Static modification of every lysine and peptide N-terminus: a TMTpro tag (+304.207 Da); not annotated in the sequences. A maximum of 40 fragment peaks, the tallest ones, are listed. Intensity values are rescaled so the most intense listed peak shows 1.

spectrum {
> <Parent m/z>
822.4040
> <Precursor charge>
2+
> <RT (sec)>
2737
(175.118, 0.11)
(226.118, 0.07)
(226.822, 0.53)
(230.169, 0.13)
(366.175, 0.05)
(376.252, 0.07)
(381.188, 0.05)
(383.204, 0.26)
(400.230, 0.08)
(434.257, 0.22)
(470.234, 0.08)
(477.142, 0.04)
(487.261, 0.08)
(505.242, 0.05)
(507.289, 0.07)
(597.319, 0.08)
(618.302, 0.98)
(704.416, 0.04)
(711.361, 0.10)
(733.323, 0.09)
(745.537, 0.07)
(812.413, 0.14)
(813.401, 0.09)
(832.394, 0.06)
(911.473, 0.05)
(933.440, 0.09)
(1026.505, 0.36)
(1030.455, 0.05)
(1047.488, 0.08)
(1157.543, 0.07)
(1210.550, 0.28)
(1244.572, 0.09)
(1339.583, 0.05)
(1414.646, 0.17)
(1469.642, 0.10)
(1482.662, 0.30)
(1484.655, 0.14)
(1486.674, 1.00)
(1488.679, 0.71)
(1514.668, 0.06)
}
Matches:
#1 EYNTVDMSPQR (high)
Mods: only the fixed ones; Calculated monoisotopic mass: 1642.7946 Da; Error: -0.7 ppm; Explained intensity: 49%; Cleavages seen: 9 of 10; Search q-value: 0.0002; Neutral mass: 1642.793 Da; Order not shown by the fragments: P9-Q10
Peak identities: y1 (175.118); int. PQ (226.118); y3-17 (383.204); y3 (400.230); b1 (434.257); y4-17 (470.234); y4 (487.261); b2 (597.319); y5 (618.302); b3 (711.361); y6 (733.323); b4 (812.413); precursor-18^2+ (813.401); y7 (832.394); b5 (911.473); y8 (933.440); b6 (1026.505); y9-17 (1030.455); y9 (1047.488); b7 (1157.543); y10 (1210.550); b8 (1244.572)

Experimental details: Proteins were proteolysed with trypsin. Instrument used: Orbitrap Fusion Lumos.